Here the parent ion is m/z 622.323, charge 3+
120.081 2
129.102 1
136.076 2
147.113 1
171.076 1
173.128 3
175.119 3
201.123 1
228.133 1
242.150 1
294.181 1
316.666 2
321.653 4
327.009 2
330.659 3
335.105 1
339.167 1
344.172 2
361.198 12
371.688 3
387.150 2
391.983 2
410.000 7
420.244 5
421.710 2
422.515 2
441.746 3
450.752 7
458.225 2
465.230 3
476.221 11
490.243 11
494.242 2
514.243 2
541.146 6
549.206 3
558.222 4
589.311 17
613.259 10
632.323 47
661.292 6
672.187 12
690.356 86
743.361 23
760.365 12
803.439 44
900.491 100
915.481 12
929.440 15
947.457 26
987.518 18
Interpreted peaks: 175.119: y1, 361.198: y2, 490.243: y3, 589.311: y4, 690.356: y5, 803.439: y6, 900.491: y7, 450.752: y7++, 987.518: y8, 228.133: b2, 494.242: b4, 344.172: y2-NH3, 441.746: y7-H2O++, 339.167: b3-H2O, 476.221: b4-H2O, 661.292: b6-NH3, 330.659: b6-H2O++, 760.365: b7-NH3, 947.457: b9-H2O, 173.128: int VT-CO, 201.123: int VT
Match: QVEHPSVTSPLTVEWR
Confidence: 99%
Next best: n/a
Modifications: none; Chemical formula: C83H129N23O26; Monoisotopic mass: 1863.9479 Da; Explained intensity: 67%; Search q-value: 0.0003; Observed mass: 1863.947 Da; Residues whose order the peaks leave open: Q1-V2, E3-H4, P5-T8

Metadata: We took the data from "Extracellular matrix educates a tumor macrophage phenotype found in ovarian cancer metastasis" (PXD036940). Sample species: Homo sapiens. The study asks whether the tumor extracellular matrix directly educates tumor-associated macrophage phenotypes in ovarian cancer omental metastasis. Patient metastatic tissues were decellularized, and their ECM composition was profiled by ECM-focused proteomics; these profiles were grouped into ECM composition groups and related to disease score and immune cell counts. Monocytes were then cultured on the decellularized tissues. Experimental condition: clinical group: ovarian cancer metastasis; extract: ECM enrichment, urea solubilization, trypsin digest. Proteolytic enzyme: trypsin. The instrument used was Q Exactive.